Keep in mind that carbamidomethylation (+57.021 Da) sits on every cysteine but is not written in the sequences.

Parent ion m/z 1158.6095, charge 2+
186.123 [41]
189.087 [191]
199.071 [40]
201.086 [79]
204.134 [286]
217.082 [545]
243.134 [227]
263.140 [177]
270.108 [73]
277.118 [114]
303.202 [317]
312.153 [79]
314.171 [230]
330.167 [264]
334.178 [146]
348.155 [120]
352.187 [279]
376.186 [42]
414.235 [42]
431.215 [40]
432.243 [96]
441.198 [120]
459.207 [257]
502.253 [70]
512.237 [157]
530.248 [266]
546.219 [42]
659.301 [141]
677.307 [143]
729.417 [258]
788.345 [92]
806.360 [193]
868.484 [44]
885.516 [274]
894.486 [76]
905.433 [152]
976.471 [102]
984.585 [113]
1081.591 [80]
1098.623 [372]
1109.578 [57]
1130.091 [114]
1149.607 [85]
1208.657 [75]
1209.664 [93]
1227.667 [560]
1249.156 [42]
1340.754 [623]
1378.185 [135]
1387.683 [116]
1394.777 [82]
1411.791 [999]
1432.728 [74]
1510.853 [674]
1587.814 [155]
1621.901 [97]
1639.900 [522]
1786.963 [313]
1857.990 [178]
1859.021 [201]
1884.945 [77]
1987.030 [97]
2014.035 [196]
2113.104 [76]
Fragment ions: no assignments
Best candidate: no peptide assigned
Precursor neutral mass: 2315.204 Da

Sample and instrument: Recorded for this sample: method: data-dependent acquisition. Protease: trypsin. Note that fragmentation was by HCD.